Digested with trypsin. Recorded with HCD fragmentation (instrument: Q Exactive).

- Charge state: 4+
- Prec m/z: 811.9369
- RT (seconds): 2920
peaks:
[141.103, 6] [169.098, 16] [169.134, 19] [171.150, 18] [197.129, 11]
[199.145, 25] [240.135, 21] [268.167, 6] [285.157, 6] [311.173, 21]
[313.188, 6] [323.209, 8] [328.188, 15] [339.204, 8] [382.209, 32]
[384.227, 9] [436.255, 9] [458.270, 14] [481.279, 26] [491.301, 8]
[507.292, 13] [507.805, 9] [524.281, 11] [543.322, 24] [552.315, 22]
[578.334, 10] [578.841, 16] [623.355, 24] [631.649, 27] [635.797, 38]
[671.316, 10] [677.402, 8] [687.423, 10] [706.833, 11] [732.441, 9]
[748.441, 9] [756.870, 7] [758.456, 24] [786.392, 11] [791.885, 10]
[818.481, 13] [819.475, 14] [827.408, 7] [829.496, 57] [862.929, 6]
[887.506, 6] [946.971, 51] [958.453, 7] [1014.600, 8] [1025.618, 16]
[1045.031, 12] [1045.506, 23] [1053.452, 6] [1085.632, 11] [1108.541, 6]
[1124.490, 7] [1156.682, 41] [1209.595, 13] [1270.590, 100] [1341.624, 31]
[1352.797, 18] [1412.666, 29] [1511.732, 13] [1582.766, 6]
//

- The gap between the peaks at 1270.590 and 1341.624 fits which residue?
  Between the peaks lies a gap of 71.034, matching alanine (A), for which the residue mass is 71.037.

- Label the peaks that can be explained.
  141.10: internal PA-CO
169.10: internal PA
169.13: internal PV-CO
171.15: a2
197.13: internal PV
199.15: b2
240.14: internal AAP
268.17: internal APV
285.16: internal AAAA
311.17: internal PAAA
313.19: internal AAAV
323.21: internal PPK
328.19: b3
339.20: internal APVA
382.21: internal PAAAA
436.26: internal PAPVA
458.27: b9²⁺
481.28: internal PAAAAV
491.30: internal PPKPA
507.29: internal PAPVAA
507.81: b10²⁺
543.32: b11²⁺
578.84: b12²⁺
631.65: y20³⁺
635.80: y12²⁺
671.32: y13²⁺
706.83: y14²⁺
786.39: y7
791.89: y16²⁺
818.48: b8
827.41: y17²⁺
862.93: y18²⁺
946.97: y20²⁺
1014.60: b10
1045.03: y22²⁺
1085.63: b11
1156.68: b12
1270.59: y12
1341.62: y13
1352.80: b14
1412.67: y14
1511.73: y15
1582.77: y16

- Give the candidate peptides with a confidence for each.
  VVEPPKPAPVAAPVPAAAAVAAPQSGDTHMQAAK
Estimated confidence: near certain, 99%
Runners-up: none in contention

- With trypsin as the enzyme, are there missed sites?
  No.

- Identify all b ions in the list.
  b2, b3, b8, b9, b10, b11, b12 and b14.

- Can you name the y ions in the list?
  y7, y12, y13, y14, y15, y16, y17, y18, y20 and y22.